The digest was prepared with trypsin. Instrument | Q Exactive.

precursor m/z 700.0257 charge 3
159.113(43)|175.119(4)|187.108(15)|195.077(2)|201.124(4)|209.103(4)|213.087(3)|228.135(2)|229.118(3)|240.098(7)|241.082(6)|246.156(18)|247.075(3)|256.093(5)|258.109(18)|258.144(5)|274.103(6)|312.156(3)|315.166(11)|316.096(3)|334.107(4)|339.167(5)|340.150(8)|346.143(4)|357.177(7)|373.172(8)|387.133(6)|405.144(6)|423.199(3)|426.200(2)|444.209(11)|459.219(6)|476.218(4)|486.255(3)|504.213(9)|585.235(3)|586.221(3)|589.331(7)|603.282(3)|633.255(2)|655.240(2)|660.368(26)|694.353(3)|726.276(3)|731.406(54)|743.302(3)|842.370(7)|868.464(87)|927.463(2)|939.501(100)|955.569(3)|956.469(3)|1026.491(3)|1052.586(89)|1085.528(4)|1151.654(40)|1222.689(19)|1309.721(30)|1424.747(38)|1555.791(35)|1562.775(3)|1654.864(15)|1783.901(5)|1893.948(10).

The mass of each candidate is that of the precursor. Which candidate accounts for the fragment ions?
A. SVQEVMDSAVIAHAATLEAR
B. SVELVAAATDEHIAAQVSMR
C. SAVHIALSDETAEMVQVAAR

Answer: A

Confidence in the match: confident
What each peak is: 175.12 (y1), 246.16 (y2), 589.33 (y5), 660.37 (y6), 731.41 (y7), 868.46 (y8), 939.50 (y9), 1052.59 (y10), 1151.65 (y11), 1222.69 (y12), 1309.72 (y13), 1424.75 (y14), 1555.79 (y15), 1654.86 (y16), 1783.90 (y17), 187.11 (b2), 315.17 (b3), 444.21 (b4), 1893.95 (y18-H2O), 426.20 (b4-H2O), 159.11 (a2), 694.35 (p-NH3^3), 201.12 (int EV-CO), 209.10 (int AH), 228.14 (int VQ), 229.12 (int EV), 240.10 (int QE-H2O), 247.08 (int MD), 256.09 (int DSA-H2O), 258.11 (int QE), 258.14 (int SAV), 274.10 (int DSA), 316.10 (int MDS-H2O), 334.11 (int MDS), 339.17 (int VQE-H2O), 346.14 (int VMD), 357.18 (int VQE), 373.17 (int DSAV), 405.14 (int MDSA)